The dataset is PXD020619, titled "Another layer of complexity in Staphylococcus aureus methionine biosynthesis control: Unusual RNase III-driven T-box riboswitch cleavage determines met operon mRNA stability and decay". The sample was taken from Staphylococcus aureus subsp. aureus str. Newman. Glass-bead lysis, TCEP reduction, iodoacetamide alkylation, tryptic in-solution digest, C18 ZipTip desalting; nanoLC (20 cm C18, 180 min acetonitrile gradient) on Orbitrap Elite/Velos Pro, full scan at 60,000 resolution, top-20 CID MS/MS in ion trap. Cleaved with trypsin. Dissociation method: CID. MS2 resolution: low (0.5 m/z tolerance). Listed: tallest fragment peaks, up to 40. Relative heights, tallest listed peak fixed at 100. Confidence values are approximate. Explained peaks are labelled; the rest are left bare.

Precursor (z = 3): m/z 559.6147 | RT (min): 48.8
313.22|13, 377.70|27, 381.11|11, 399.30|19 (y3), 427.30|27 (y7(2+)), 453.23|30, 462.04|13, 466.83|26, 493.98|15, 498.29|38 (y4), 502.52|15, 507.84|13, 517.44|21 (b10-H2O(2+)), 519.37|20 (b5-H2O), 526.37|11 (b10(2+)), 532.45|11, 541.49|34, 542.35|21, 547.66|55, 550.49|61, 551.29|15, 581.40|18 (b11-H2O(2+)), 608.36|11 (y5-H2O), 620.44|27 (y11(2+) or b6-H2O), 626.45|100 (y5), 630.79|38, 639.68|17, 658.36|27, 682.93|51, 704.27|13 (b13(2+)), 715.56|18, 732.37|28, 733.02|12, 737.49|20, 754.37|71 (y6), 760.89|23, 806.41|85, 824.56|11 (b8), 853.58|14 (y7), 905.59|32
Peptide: EGDK[+8.0142]VTGEVQQVEDK[+8.0142]
Confidence: 0.99
Elemental formula: C56[13C]12H113N15[15N]4O29
Calculated mass: 1675.8236 Da
Precursor mass error: -0.8 ppm
Explained intensity: 36%
Bond coverage: 6 of 14
Source protein: Small ribosomal subunit protein bS1 (rpsA, Q99U14)
Neutral mass: 1675.822 Da
Order taken from the database: E1-E8, D14-K15